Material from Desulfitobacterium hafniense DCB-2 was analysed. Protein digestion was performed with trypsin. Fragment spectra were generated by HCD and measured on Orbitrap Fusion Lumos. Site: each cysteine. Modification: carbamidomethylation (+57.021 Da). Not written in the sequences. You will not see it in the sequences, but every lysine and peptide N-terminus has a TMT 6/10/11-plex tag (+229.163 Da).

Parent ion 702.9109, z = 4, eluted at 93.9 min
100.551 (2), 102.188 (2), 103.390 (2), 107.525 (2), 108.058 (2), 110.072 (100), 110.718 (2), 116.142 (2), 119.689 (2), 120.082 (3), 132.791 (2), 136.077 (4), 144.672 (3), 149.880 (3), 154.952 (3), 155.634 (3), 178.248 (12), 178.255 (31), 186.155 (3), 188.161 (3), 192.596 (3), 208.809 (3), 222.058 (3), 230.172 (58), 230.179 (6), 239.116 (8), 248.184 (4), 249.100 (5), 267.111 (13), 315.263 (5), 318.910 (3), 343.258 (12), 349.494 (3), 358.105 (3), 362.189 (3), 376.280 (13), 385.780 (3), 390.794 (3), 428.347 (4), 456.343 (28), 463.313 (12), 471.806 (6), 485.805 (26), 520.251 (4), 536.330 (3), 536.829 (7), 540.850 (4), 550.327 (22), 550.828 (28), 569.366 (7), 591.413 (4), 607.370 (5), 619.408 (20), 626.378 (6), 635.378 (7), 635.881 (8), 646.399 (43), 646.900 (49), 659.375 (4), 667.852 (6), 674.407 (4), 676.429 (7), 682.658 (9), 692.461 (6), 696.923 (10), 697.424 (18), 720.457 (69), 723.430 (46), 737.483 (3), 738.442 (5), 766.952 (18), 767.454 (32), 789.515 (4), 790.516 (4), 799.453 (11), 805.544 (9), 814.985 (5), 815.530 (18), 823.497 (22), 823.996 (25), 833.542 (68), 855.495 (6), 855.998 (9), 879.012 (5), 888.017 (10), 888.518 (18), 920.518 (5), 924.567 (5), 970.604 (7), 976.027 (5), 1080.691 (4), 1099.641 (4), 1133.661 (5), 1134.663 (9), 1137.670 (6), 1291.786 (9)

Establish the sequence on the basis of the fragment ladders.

The precursor has m/z 702.9109 and charge 4+, which gives a neutral mass of 2807.614 Da.

y series | from C-terminus | start H2O + H+ (19.018):
y1 376.280: +357.262 = K(+229.16)
y2 463.313: +87.033 = S
y3 626.378: +163.065 = Y
y4 723.430: +97.052 = P
y5 1080.691: +357.261 = K(+229.16)
y7 1291.786: +211.095 = a gap (could be N + P, in either order)
What is left from the last y ion to MH+: 1516.84 = a stretch of undetermined residues

The b series goes from the N-terminus, and its starting value is a proton (1.007):
b1 343.258: +342.251 = L/I with the terminal +229.16
b2 456.343: +113.085 = L/I
b3 619.408: +163.065 = Y
b4 720.457: +101.049 = T
b5 833.542: +113.085 = L/I
b6 970.604: +137.062 = H
b7 1099.641: +129.037 = E

From b 1099.641, y 1291.786 and the neutral mass: 418.20 = a stretch of undetermined residues

The steps fix LLYTLHE(418.20 Da)(211.095 Da)KPYSK, where a mass stands for residues that they leave open. Read L as L or I.

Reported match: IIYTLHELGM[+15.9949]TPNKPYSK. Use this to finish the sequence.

- LGM[+15.9949]T: calculated 418.189, observed 418.20
- PN: calculated 211.096, observed 211.095
Peptide mass: 2807.586 Da (calculated).

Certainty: 0.99
Peak identities:
m/z 376.28: y1
m/z 463.31: y2
m/z 626.38: y3
m/z 723.43: y4
m/z 1080.69: y5
m/z 540.85: y5^2
m/z 1291.79: y7
m/z 646.40: y7^2
m/z 696.92: y8^2
m/z 855.50: y11^2
m/z 343.26: b1
m/z 456.34: b2
m/z 619.41: b3
m/z 720.46: b4
m/z 833.54: b5
m/z 970.60: b6
m/z 485.81: b6^2
m/z 1099.64: b7
m/z 550.33: b7^2
m/z 635.38: b9^2
m/z 823.50: y11-CH4SO^2
m/z 815.53: b5-H2O
m/z 315.26: a1
m/z 428.35: a2
m/z 591.41: a3
m/z 692.46: a4
m/z 805.54: a5
m/z 239.12: internal HE-CO
m/z 249.10: internal HE-H2O
m/z 267.11: internal HE
m/z 569.37: internal PNK
m/z 110.07: imm(H)
m/z 136.08: imm(Y)
m/z 230.17: cleaved tag
m/z 550.83: b7^2 isotope
m/z 635.88: b9^2 isotope
m/z 646.90: y7^2 isotope
m/z 824.00: y11-CH4SO^2 isotope
m/z 856.00: y11^2 isotope